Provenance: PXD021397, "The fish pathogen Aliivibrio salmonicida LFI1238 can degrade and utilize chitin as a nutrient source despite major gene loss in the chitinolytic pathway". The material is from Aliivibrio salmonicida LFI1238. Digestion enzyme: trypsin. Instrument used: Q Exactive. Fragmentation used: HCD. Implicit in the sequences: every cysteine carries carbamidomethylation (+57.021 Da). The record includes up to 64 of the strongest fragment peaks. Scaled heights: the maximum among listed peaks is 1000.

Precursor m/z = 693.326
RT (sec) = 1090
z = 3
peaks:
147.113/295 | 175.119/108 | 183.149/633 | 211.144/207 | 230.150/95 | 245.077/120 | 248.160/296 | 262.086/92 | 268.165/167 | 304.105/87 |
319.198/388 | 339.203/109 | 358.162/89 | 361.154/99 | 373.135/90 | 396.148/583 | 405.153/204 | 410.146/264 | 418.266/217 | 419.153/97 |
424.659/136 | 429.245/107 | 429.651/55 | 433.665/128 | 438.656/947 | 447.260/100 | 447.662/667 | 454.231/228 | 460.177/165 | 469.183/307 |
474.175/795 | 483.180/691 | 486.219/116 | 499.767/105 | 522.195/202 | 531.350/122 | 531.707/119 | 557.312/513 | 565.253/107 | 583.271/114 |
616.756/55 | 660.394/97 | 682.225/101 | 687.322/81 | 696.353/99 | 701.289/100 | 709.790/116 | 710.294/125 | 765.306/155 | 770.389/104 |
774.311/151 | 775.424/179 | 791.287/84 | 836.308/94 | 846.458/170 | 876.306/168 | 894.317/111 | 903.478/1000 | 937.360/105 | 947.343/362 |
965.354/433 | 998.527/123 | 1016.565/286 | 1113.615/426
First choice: EGTHDCHGAPLGADEIVATK
Conf.: almost certain
Modified residues: only the fixed ones
Formula: C86H136N26O32S
Calculated monoisotopic mass: 2076.9535 Da
Explained intensity: 79%
Cleavages seen: 13 of 19
Source protein: Transketolase (tktA, B6EMW0)
Residues: 255-274
Stretches of unproven order: E1-H7
Peak annotations: 147.113 [y1 +K] | 248.160 [y2 +T] | 319.198 [y3 +A] | 418.266 [y4 +V] | 531.350 [y5 +I] | 660.394 [y6 +E] | 775.424 [y7 +D] | 846.458 [y8 +A] | 903.478 [y9 +G] | 1016.565 [y10 +L] | 1113.615 [y11 +P] | 557.312 [y11++] | 419.153 [b7++] | 894.317 [b8 +G] | 447.662 [b8++] | 965.354 [b9 +A] | 483.180 [b9++] | 531.707 [b10++ +P] | 616.756 [b12++ +LG] | 709.790 [b14++ +AD] | 774.311 [b15++ +E] | 230.150 [y2-H2O] | 522.195 [b5-H2O] | 682.225 [b6-H2O] | 410.146 [b7-H2O++] | 876.306 [b8-H2O] | 438.656 [b8-H2O++] | 947.343 [b9-H2O] | 474.175 [b9-H2O++] | 765.306 [b15-H2O++] | 937.360 [a9] | 687.322 [prec-H2O+++] | 183.149 [internal-PL-CO] | 211.144 [internal-PL] | 245.077 [internal-DE] | 268.165 [internal-PLG] | 339.203 [internal-GAPL] | 358.162 [internal-DEI] | 373.135 [internal-GADE] | 454.231 [internal-PLGAD] | 583.271 [internal-PLGADE] | 710.294 [b14++ isotope]